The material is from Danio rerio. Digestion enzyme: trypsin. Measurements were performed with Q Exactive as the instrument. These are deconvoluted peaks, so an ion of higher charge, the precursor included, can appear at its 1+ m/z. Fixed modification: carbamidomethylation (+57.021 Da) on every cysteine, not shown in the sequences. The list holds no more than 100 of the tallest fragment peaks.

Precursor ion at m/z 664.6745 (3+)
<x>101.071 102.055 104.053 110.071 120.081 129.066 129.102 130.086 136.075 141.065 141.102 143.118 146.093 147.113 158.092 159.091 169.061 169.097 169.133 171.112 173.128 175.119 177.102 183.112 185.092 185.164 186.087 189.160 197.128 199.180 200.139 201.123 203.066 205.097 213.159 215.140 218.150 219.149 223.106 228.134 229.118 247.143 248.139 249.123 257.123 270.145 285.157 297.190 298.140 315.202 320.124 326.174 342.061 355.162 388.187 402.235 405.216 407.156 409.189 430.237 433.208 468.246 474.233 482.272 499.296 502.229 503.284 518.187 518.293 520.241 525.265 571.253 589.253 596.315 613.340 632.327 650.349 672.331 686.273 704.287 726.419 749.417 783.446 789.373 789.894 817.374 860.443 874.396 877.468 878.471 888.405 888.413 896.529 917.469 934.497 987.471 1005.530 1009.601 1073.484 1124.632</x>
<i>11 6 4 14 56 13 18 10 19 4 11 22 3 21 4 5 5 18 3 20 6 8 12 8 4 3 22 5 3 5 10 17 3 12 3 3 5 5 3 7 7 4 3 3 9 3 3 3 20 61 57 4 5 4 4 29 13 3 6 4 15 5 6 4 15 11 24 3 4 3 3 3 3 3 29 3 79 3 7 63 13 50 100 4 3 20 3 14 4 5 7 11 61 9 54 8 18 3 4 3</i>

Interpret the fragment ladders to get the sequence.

The precursor at m/z 664.6745, charge 3+, has a neutral mass of 1991.002 Da.

Series: y; read from: C-terminus; start: water plus a proton (19.018):
y1 147.113: +128.095 = K
y2 218.150: +71.037 = A
y3 315.202: +97.052 = P
y4 402.235: +87.033 = S
y5 503.284: +101.049 = T
y6 650.349: +147.065 = F
y7 749.417: +99.068 = V
y8 877.468: +128.051 = Q
y9 934.497: +57.029 = G
y10 1005.530: +71.033 = A
Remaining mass between the last y ion and MH+: 986.48 = an open gap

The b series is read from the N-terminus and starts from a proton (1.007):
b2 171.112: +170.105 = possibly A + V, or G + L/I (order not shown)
b 468.246: +297.134 = an open gap
b 525.265: +57.019 = G
b 672.331: +147.066 = F
b 874.396: +202.065 = possibly A + M, or D + S (order not shown)
b 987.471: +113.075 = L/I

Partial sequence: (170.105 Da)(297.134 Da)GF(202.065 Da)LAGQVFTSPAK. Any L could be I.

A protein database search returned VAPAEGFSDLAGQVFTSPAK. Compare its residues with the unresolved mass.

- VA: calculated 170.106, observed 170.105
- PAE: calculated 297.132, observed 297.134
- SD: calculated 202.059, observed 202.065
The peptide's calculated mass is 1991.000 Da.

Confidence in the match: firm
Ion assignments: 101.071 imm. Q | 102.055 imm. E | 120.081 imm. F | 129.102 y1-H2O | 130.086 y1-NH3 | 143.118 a2 | 147.113 y1 | 171.112 b2 | 200.139 y2-H2O | 201.123 y2-NH3 | 218.150 y2 | 257.123 int(AGQ) | 285.157 int(GQV) | 297.190 y3-H2O | 298.140 int(PAE) | 315.202 y3 | 355.162 int(PAEG) | 402.235 y4 | 407.156 int(GFSD) | 430.237 y8-H2O^2 | 433.208 int(FTSP) | 468.246 b5 | 502.229 int(PAEGF) | 503.284 y5 | 525.265 b6 | 650.349 y6 | 672.331 b7 | 749.417 y7 | 860.443 y8-NH3 | 874.396 b9 | 877.468 y8 | 917.469 y9-NH3 | 934.497 y9 | 987.471 b10 | 1005.530 y10